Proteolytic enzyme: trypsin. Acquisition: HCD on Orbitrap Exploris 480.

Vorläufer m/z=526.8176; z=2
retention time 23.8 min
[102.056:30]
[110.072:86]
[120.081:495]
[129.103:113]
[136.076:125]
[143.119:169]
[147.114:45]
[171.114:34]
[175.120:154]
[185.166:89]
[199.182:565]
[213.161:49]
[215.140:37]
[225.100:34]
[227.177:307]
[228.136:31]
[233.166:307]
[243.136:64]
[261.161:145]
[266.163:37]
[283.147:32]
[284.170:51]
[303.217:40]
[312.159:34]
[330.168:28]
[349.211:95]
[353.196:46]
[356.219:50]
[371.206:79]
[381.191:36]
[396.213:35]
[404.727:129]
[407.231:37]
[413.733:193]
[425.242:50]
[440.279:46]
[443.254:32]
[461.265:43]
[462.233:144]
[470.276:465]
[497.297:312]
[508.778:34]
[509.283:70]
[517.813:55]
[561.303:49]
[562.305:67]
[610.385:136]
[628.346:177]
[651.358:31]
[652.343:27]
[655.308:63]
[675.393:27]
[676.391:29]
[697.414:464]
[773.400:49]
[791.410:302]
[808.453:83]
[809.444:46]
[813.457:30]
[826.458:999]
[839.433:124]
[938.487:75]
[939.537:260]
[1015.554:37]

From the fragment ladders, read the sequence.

Taking the precursor at m/z 526.8176 with its charge of 2+, we get a neutral mass of 1051.621 Da.

y ions, from the C-terminus, starting at water plus a proton (19.018):
y1 175.120: +156.102 = R
y2 303.217: +128.097 = K
y3 440.279: +137.062 = H
y4 497.297: +57.018 = G
y5 610.385: +113.088 = L/I
y6 697.414: +87.029 = S
y7 826.458: +129.044 = E
y8 939.537: +113.079 = L/I
Remainder from the last y ion to MH+: 113.09 = L/I

The b ions, taken from the N-terminus, build up from a proton (1.007):
b2 227.177: +226.170 = maybe L/I + L/I
b3 356.219: +129.042 = E
b4 443.254: +87.035 = S

The peptide assignment is ILESLGHKR, for which the calculated mass is 1051.614 Da. Telling L from I takes more than these masses.

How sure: 0.99
Peak assignments: 102.056 [immonium E]; 110.072 [immonium H]; 143.119 [internal LG-CO]; 171.114 [internal LG]; 175.120 [y1]; 199.182 [a2]; 215.140 [internal LE-CO]; 227.177 [b2]; 243.136 [internal LE]; 266.163 [internal HK]; 303.217 [y2]; 312.159 [internal LES-H2O]; 330.168 [internal LES]; 349.211 [y6 2+]; 356.219 [b3]; 404.727 [y7-H2O 2+]; 413.733 [y7 2+]; 425.242 [b4-H2O]; 440.279 [y3]; 443.254 [b4]; 461.265 [y8-H2O 2+]; 470.276 [y8 2+]; 497.297 [y4]; 517.813 [p-H2O 2+]; 610.385 [y5]; 697.414 [y6]; 808.453 [y7-H2O]; 826.458 [y7]; 939.537 [y8]